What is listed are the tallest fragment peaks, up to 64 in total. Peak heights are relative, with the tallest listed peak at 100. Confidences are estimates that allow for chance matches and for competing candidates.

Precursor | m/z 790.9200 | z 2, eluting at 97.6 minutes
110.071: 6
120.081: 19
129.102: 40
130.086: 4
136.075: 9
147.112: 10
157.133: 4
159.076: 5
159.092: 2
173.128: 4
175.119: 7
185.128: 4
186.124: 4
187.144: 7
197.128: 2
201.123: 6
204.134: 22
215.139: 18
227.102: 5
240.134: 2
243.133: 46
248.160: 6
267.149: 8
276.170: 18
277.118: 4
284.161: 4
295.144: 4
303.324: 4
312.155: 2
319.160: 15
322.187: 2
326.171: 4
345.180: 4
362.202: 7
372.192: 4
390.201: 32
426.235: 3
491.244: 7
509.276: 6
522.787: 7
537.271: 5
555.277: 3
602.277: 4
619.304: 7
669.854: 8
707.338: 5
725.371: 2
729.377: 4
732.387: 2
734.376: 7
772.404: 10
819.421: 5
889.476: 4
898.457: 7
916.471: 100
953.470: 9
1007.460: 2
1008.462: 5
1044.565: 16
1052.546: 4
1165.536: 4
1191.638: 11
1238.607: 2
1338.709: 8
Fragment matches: y1 at 147.112 | y2 at 248.160 | y3 at 362.202 | y4 at 491.244 | y5 at 619.304 | y6 at 732.387 | y7 at 819.421 | y8 at 916.471 | y9 at 1044.565 | y9²⁺ at 522.787 | y10 at 1191.638 | y11 at 1338.709 | y11²⁺ at 669.854 | y12²⁺ at 734.376 | b2 at 243.133 | b3 at 390.201 | b4 at 537.271 | y1-H2O at 129.102 | y1-NH3 at 130.086 | y3-NH3 at 345.180 | y5-NH3 at 602.277 | y8-H2O at 898.457 | y12-H2O²⁺ at 725.371 | b3-H2O at 372.192 | a2 at 215.139 | a4 at 509.276 | int. SI-CO at 173.128 | int. SI at 201.123 | int. FF-CO at 267.149 | int. FK at 276.170 | int. EF at 277.118 | int. FF at 295.144 | int. PSIQ at 426.235 | int. PSIQE at 555.277 | imm. F at 120.081
Best hit: IEFFKPSIQENTK - 0.99
Mods: none
Calculated mass: 1579.8246 Da
Error: +0.5 ppm
Intensity explained: 74%
Bonds covered: 12 of 12
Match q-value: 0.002
Neutral mass: 1579.825 Da
Peptide ends: one end was not made by the enzyme

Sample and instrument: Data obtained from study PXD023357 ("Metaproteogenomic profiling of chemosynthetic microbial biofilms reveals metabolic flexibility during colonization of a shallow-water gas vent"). Experimental condition: organism: microbial mat metagenome (Epsilon- and Gammaproteobacteria); material: filamentous microbial biofilm; setting: shallow-water marine gas vent, about 3 m depth; extract: total protein, Laemmli buffer and urea, in-gel trypsin digest; method: label-free nanoLC-MS/MS, C18, Q Exactive HF, data-dependent acquisition. The proteins were cleaved with trypsin.